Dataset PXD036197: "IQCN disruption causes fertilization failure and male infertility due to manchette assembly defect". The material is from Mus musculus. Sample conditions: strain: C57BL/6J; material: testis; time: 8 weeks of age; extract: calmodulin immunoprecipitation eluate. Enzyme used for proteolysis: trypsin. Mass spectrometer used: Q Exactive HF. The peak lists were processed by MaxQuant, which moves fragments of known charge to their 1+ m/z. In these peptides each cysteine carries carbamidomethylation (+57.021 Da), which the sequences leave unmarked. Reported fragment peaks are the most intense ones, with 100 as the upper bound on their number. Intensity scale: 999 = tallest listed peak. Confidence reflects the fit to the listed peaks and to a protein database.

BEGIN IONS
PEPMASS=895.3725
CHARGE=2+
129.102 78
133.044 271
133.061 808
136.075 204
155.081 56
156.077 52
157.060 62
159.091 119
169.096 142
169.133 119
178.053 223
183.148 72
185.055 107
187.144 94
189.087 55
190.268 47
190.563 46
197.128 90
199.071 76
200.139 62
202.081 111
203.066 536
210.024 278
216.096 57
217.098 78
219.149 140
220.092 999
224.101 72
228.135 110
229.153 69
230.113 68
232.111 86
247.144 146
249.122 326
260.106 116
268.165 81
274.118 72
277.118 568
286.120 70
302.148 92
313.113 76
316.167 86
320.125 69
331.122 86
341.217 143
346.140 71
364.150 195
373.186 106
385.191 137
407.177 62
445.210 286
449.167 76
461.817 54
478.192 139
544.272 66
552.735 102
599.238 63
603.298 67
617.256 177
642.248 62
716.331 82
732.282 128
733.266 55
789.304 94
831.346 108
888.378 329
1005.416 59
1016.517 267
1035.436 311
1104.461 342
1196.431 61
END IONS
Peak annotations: 133.06 is y1 +N, 220.09 is y2 +S, 197.13 is b2 +VP, 268.17 is b3 +A, 544.27 is b5 +FE, 716.33 is b7 +GD, 831.35 is b8 +D, 888.38 is b9 +G, 1035.44 is b10 +F, 202.08 is y2-H2O, 203.07 is y2-NH3, 331.12 is y3-H2O, 478.19 is y4-H2O, 169.13 is a2, 316.17 is PAF internal, 320.13 is DGF internal, 346.14 is FES-H2O internal, 364.15 is FES internal, 407.18 is FCV internal, 445.21 is PAFE internal, 449.17 is FEGD internal, 617.26 is PAFEGD internal, 133.04 is imm C(cam)
Top hit: VPAFEGDDGFCVFESN (prob. 99%)
Formula: C79H108N18O28S | Monoisotopic mass: 1788.7301 Da | Precursor mass error: +0.2 ppm | Explained intensity: 48% | Bonds covered: 9 of 15 | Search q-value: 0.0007 | From protein: Elongation factor 1-gamma (Eef1g, Q9D8N0) | Species: Mus musculus | Neutral mass: 1788.730 Da | Peptide ends: one end was not made by the enzyme | Order not fixed by the main ion series: V1-P2, F4-E5, G6-D7, C11-E14